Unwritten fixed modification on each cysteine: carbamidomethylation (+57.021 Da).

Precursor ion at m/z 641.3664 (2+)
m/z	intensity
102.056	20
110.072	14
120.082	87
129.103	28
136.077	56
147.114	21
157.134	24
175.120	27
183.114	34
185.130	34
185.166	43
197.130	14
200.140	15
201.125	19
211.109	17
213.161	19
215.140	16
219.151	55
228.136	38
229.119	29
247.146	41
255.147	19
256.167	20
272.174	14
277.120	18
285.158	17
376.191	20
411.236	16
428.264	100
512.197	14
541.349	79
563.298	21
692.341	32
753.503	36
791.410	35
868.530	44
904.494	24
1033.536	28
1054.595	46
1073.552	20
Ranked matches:
1) LNGEDLVLPVGR 99%
Error: +7.3 ppm
Explained intensity: 37%
Bond coverage: 7 of 11
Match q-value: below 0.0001
Source protein: PRA1 family protein (CAALFM_C106480CA, A0A1D8PDT9)
Position in protein: 107-118
Organism: Candida albicans
Neutral mass: 1280.718 Da
Stretches of unproven order: L1-N2, L6-V7, P9-G11
Marked peaks: 102.056 is imm(E), 175.120 is y1, 200.140 is a2, 211.109 is b2-NH3, 228.136 is b2, 285.158 is b3, 411.236 is y4-NH3, 428.264 is y4, 512.197 is b5-NH3, 541.349 is y5, 753.503 is y7, 868.530 is y8, 1054.595 is y10
Looks chimeric with: VFELVEYQPR/2 at m/z 640.34, with 247.146 is b2, 272.174 is y2, 376.191 is b3, 563.298 is y4, 692.341 is y5, 791.410 is y6, 904.494 is y7, 1033.536 is y8

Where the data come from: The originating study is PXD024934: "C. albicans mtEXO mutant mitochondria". The origin of the sample is Candida albicans. The study examines how loss of the main mitochondrial RNA-degrading complex (mtEXO) changes the mitochondrial proteome of Candida albicans. Proteins from mitochondria isolated from mutant and control strains were compared by LC-MS/MS. Experimental condition: material: isolated mitochondria; extract: FASP trypsin digest. Digestion enzyme: trypsin. Setup: LTQ Orbitrap Elite, HCD.